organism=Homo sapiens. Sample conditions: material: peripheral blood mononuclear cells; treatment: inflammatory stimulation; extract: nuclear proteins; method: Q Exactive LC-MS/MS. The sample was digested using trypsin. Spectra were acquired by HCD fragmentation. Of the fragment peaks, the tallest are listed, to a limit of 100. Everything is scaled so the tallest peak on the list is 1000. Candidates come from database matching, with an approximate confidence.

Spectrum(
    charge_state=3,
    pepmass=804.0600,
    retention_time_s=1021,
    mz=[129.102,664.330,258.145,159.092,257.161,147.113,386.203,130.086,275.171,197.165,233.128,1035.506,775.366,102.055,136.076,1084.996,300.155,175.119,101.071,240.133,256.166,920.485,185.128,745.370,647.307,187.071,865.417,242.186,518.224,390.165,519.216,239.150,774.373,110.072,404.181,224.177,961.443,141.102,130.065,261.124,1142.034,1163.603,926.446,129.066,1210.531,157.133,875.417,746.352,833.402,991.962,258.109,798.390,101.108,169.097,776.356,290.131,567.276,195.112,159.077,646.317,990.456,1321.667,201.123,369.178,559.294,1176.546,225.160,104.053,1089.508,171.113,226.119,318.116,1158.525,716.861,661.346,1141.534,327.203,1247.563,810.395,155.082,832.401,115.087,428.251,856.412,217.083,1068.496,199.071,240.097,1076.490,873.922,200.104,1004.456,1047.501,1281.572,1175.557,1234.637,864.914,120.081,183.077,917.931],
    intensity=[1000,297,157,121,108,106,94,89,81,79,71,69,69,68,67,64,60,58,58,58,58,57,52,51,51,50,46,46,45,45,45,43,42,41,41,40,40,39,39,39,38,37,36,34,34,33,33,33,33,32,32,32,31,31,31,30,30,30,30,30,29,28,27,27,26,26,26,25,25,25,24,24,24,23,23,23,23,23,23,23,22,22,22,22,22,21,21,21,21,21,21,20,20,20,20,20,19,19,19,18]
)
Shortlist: {"KLGEMWSEQSAKDKQPYEQK": 0.99}
Modifications: none | Calculated mass: 2409.1635 Da | Matched intensity: 78% | Bond coverage: 16 of 19 | Protein's organism: Homo sapiens | Measured neutral mass: 2409.158 Da
Peak labels: [(101.071, "immonium Q"), (101.108, "a1"), (102.055, "immonium E"), (104.053, "immonium M"), (129.102, "y1-H2O"), (130.086, "y1-NH3"), (136.076, "immonium Y"), (141.102, "b3-H2O^2"), (147.113, "y1"), (159.077, "internal-SA"), (159.092, "immonium W"), (171.113, "internal-LG"), (187.071, "internal-GE"), (199.071, "internal-SE-H2O"), (217.083, "internal-SE"), (224.177, "b2-H2O"), (225.160, "b2-NH3"), (226.119, "internal-QP"), (233.128, "internal-PY-CO"), (240.097, "internal-EQ-H2O"), (242.186, "b2"), (257.161, "y2-H2O"), (258.109, "internal-EQ"), (258.145, "y2-NH3"), (261.124, "internal-PY"), (275.171, "y2"), (300.155, "internal-LGE"), (386.203, "y3-H2O"), (390.165, "internal-PYE"), (428.251, "b4"), (518.224, "internal-QPYE"), (559.294, "b5"), (567.276, "y4"), (646.317, "y5-H2O"), (647.307, "y5-NH3"), (661.346, "y11^2"), (664.330, "y5"), (716.861, "y12-NH3^2"), (745.370, "b6"), (774.373, "y6-H2O"), (775.366, "y6-NH3"), (798.390, "parent-NH3^3"), (832.401, "b7"), (833.402, "y14^2"), (864.914, "b15-H2O^2"), (865.417, "b15-NH3^2"), (873.922, "b15^2"), (917.931, "y15-NH3^2"), (920.485, "y7"), (926.446, "y15^2"), (961.443, "b8"), (991.962, "y16^2"), (1035.506, "y8"), (1068.496, "b18^2"), (1076.490, "y18-NH3^2"), (1084.996, "y18^2"), (1089.508, "b9"), (1141.534, "y19^2"), (1142.034, "y19^2+i"), (1158.525, "b10-H2O"), (1163.603, "y9"), (1176.546, "b10"), (1234.637, "y10"), (1247.563, "b11"), (1321.667, "y11")]